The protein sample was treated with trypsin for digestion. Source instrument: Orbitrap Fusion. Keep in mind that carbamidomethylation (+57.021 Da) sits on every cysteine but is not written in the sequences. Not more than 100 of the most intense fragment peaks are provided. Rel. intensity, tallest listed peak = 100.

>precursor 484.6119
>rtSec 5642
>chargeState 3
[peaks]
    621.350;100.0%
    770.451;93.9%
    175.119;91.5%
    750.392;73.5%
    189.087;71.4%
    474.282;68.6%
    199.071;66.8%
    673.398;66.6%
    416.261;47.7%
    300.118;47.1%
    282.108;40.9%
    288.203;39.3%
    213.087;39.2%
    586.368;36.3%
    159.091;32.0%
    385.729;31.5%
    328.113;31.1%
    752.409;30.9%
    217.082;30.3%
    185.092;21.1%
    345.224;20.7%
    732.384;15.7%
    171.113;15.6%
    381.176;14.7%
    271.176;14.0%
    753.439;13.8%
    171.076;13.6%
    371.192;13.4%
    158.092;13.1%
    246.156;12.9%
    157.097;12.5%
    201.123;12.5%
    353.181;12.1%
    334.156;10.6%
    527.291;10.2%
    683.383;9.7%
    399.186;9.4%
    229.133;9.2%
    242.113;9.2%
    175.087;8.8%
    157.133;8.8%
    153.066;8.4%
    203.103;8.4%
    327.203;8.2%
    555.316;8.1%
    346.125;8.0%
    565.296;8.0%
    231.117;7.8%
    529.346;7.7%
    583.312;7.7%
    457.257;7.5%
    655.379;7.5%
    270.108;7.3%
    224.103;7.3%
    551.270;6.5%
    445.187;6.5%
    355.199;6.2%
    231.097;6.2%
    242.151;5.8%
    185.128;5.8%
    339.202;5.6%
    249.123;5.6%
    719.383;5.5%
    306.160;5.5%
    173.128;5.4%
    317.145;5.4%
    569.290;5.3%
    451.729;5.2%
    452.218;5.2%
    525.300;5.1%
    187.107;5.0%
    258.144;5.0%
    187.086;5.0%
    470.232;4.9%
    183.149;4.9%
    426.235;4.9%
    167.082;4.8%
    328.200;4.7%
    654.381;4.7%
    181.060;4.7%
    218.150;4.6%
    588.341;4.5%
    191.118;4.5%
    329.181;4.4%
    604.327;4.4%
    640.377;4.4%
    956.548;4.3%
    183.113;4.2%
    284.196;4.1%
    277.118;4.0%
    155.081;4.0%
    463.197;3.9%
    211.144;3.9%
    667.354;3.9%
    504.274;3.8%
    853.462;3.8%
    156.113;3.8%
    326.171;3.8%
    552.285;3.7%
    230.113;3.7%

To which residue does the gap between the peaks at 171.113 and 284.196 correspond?
The distance between the peaks is 113.083, which fits the residue mass of leucine or isoleucine (L/I), 113.084.

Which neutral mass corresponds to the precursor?
1450.814 Da, from (m/z − 1.00728) × 3.

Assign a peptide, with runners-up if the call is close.
LGIPDSVPSGLAVAR
Probability correct: 99%

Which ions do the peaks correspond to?
- y1-NH3, 158.092
- b2, 171.113
- y1, 175.119
- int(PSG-H2O), 224.103
- int(PSG), 242.113
- int(GLA), 242.151
- y2, 246.156
- int(SGL), 258.144
- int(PDS-H2O), 282.108
- b3, 284.196
- int(PDS), 300.118
- int(IPD), 326.171
- y3-NH3, 328.200
- int(SGLA), 329.181
- y3, 345.224
- int(PSGL), 355.199
- int(SVPS), 371.192
- y8²⁺, 385.729
- int(PDSV), 399.186
- y4, 416.261
- int(PSGLA), 426.235
- int(PSGLAV), 525.300
- y11-H2O²⁺, 527.291
- y5, 529.346
- a6, 555.316
- b6-H2O, 565.296
- b6, 583.312
- y6, 586.368
- y7, 673.398
- y8, 770.451
- y10, 956.548
Probable co-eluting peptide: DTEFWLR, 2+, precursor 483.74. Ions: b2 217.082, y2 288.203, b3 346.125, y3 474.282, y4 621.350, y5 750.392